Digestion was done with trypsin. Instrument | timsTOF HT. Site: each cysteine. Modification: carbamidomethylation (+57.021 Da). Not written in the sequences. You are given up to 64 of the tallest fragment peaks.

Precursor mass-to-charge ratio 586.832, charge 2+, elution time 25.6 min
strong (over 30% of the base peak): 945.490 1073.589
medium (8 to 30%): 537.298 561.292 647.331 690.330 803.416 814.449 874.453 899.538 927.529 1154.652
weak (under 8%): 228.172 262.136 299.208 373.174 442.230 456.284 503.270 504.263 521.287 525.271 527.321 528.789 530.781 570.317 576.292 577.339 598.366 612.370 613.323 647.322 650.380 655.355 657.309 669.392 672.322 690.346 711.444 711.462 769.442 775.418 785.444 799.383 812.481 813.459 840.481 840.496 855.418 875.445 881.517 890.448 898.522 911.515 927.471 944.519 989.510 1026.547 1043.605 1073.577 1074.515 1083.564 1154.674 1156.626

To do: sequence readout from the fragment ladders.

Precursor record: m/z 586.832 | charge 2+ | neutral mass 1171.649 Da.

Series: y; read from: C-terminus; start: water plus a proton (19.018):
y2 262.136: +243.118 = a gap that fits D + K, or G + W, or R + S (order open)
y4 504.263: +242.127 = a gap that fits E + L/I, or K + N (order open)
y5 561.292: +57.029 = G
y6 690.330: +129.038 = E
y7 803.416: +113.086 = L/I
y8 874.453: +71.037 = A
y9 945.490: +71.037 = A
y10 1073.589: +128.099 = K
Delta mass, final y ion to intact peptide (MH+): 99.07 = V

For the b series, read from the N-terminus and start from a proton (1.007):
b2 228.172: +227.165 = a gap that fits K + V (order open)
b3 299.208: +71.036 = A
b 612.370: +313.162 = residues left unassigned
b 669.392: +57.022 = G
b 911.515: +242.123 = a gap that fits E + L/I, or K + N (order open)
b 1026.547: +115.032 = D
From the last b ion to the whole peptide (MH+, less water): 128.10 = K

That gives VKAALEG(242.123 Da)DK; these steps do not settle the rest. Read L as L or I.

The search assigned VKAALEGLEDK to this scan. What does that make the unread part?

Gap 242.123 -> LE (242.127)
Peptide mass: 1171.645 Da (calculated).

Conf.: 0.99
Interpreted peaks: y9 945.49; y10 1073.59; y10++ 537.30; y8 874.45; y7 803.42; y5 561.29; y6 690.33; b10 1026.55; y6-H2O 672.32; y10-NH3++ 528.79; y3-H2O 373.17; y9-H2O 927.47; b3 299.21; b2 228.17; b6 612.37; b9 911.52; y2 262.14; y4 504.26; b7 669.39